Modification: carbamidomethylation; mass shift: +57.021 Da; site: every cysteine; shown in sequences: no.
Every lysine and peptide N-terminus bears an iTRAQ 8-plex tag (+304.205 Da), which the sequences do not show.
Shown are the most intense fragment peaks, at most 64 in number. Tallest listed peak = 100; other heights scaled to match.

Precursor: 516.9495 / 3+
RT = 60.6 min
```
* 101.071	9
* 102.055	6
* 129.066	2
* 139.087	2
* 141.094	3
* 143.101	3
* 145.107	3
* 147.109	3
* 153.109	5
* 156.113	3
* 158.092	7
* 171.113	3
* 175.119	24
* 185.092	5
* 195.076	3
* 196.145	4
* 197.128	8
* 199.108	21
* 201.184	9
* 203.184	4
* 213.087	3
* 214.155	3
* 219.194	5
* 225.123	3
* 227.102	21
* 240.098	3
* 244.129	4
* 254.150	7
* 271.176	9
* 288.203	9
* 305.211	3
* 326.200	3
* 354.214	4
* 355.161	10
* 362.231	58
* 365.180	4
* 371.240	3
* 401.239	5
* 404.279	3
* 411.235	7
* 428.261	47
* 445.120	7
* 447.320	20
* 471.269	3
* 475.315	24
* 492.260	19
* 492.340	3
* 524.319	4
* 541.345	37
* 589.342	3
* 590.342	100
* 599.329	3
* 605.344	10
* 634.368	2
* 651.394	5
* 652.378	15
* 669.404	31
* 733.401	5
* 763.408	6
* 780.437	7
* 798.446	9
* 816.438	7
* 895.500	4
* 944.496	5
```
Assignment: GLDPEQLGM(ox)LR, probability 0.99
Modifications: oxidation on M9
Calculated mass: 1547.8284 Da
Mass error: -1.1 ppm
Matched intensity: 76%
Backbone bonds with an ion: 8 of 10
Residues the ladder does not order: P4-E5, G8-M9
Annotation:
101.071  imm. Q
102.055  imm. E
158.092  y1-NH3
171.113  int LG
175.119  y1
185.092  int DP-CO
199.108  int PE-CO
213.087  int DP
227.102  int PE
271.176  y2-NH3
288.203  y2
305.211  intact tag
355.161  int PEQ
362.231  b1
371.240  y3-CH4SO
428.261  y4-CH4SO
447.320  a2
475.315  b2
492.260  y4
541.345  y5-CH4SO
590.342  b3
605.344  y5
669.404  y6-CH4SO
733.401  y6
798.446  y7-CH4SO
816.438  b5
895.500  y8-CH4SO
944.496  b6

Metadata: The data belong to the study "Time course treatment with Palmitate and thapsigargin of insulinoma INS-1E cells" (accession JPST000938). The sample was obtained from Rattus rattus. Conditions of this sample: material: INS-1E insulinoma cells; strain: INS-1E. Digestion protease: trypsin. Instrument: LTQ Orbitrap Velos; fragmentation: HCD.